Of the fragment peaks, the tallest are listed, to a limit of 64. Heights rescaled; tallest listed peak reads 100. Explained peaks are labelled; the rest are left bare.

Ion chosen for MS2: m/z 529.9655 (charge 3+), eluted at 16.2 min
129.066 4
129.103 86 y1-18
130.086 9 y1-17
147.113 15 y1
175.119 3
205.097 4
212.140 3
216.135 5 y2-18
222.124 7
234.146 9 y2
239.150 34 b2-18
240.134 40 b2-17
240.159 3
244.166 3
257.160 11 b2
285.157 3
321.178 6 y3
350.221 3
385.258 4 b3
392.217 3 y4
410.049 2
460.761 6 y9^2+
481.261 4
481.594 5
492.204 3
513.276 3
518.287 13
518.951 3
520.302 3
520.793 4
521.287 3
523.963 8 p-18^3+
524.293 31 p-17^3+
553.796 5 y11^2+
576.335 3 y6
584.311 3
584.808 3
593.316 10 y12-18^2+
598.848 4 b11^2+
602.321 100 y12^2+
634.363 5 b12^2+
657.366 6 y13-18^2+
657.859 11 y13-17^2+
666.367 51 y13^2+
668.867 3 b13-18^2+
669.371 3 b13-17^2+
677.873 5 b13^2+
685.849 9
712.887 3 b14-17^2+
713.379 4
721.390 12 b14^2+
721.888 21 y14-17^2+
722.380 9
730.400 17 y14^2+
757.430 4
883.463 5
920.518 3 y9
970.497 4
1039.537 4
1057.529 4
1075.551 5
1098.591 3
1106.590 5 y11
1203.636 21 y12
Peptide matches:
#1 KQKPGETSRALASSK | 99%
Modifications: none | Intensity explained: 81% | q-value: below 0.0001 | From protein: Activated RNA polymerase II transcriptional coactivator p15 (Sub1, P11031) | Position in protein: 39-53 | Species: Mus musculus | Measured neutral mass: 1586.875 Da

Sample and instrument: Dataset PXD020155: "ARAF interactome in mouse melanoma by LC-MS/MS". Sample organism: Mus musculus. Conditions of this sample: strain: NRAS-mutated mouse melanoma cells; material: cultured melanoma cells; medium: HAM F-12 with 10% fetal bovine serum; extract: anti-ARAF immunoprecipitation, on-bead tryptic digest. The digest was prepared with trypsin. Mass spectrometer: Q Exactive HF-X. Fragmentation method: HCD.